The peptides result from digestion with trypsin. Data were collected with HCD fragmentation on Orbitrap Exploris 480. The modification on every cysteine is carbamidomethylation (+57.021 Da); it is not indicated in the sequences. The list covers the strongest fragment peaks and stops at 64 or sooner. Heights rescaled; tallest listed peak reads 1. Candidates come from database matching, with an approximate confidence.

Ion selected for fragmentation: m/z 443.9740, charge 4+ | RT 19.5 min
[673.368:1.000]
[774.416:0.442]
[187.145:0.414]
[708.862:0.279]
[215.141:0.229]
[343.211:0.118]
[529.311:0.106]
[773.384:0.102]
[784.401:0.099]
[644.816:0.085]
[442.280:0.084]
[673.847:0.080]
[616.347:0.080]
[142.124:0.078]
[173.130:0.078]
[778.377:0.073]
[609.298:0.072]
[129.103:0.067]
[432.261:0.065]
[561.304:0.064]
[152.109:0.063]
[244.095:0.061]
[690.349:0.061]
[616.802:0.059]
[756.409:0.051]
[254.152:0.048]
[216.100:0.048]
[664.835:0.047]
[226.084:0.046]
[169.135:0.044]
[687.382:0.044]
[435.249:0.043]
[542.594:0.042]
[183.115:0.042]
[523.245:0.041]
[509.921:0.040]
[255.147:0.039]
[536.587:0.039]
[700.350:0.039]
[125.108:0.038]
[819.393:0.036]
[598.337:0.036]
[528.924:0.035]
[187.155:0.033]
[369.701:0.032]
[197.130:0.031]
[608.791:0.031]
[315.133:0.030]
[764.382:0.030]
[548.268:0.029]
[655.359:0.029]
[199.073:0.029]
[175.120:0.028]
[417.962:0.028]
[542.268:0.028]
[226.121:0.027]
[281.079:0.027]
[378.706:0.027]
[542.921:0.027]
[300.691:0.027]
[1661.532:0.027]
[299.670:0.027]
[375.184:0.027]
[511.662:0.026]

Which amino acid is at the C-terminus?
Lysine, written K.

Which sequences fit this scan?
1) INEAIREQEEEERK [99%]

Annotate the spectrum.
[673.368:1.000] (n/a)
[774.416:0.442] (n/a)
[187.145:0.414] (n/a)
[708.862:0.279] (y11²⁺)
[215.141:0.229] (n/a)
[343.211:0.118] (n/a)
[529.311:0.106] (n/a)
[773.384:0.102] (y12²⁺)
[784.401:0.099] (n/a)
[644.816:0.085] (n/a)
[442.280:0.084] (n/a)
[673.847:0.080] (n/a)
[616.347:0.080] (n/a)
[142.124:0.078] (n/a)
[173.130:0.078] (n/a)
[778.377:0.073] (n/a)
[609.298:0.072] (n/a)
[129.103:0.067] (y1-H2O)
[432.261:0.065] (y3)
[561.304:0.064] (y4)
[152.109:0.063] (y2²⁺)
[244.095:0.061] (n/a)
[690.349:0.061] (y5)
[616.802:0.059] (y9²⁺)
[756.409:0.051] (n/a)
[254.152:0.048] (n/a)
[216.100:0.048] (n/a)
[664.835:0.047] (y10-NH3²⁺)
[226.084:0.046] (n/a)
[169.135:0.044] (n/a)
[687.382:0.044] (n/a)
[435.249:0.043] (n/a)
[542.594:0.042] (n/a)
[183.115:0.042] (n/a)
[523.245:0.041] (n/a)
[509.921:0.040] (n/a)
[255.147:0.039] (n/a)
[536.587:0.039] (n/a)
[700.350:0.039] (y11-NH3²⁺)
[125.108:0.038] (n/a)
[819.393:0.036] (y6)
[598.337:0.036] (n/a)
[528.924:0.035] (n/a)
[187.155:0.033] (n/a)
[369.701:0.032] (n/a)
[197.130:0.031] (n/a)
[608.791:0.031] (n/a)
[315.133:0.030] (n/a)
[764.382:0.030] (y12-H2O²⁺)
[548.268:0.029] (n/a)
[655.359:0.029] (n/a)
[199.073:0.029] (n/a)
[175.120:0.028] (n/a)
[417.962:0.028] (n/a)
[542.268:0.028] (b9²⁺)
[226.121:0.027] (n/a)
[281.079:0.027] (n/a)
[378.706:0.027] (n/a)
[542.921:0.027] (n/a)
[300.691:0.027] (n/a)
[1661.532:0.027] (n/a)
[299.670:0.027] (n/a)
[375.184:0.027] (n/a)
[511.662:0.026] (n/a)

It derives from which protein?
Hsp90 co-chaperone Cdc37 (LOC113499391, A0A7E5W5A9), residues 269 to 282.

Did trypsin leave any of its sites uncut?
The number of missed sites is 2: after R6 and R13.

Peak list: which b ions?
b9.

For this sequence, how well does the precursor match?
The theoretical m/z is 443.9748, which gives an error of -1.8 ppm.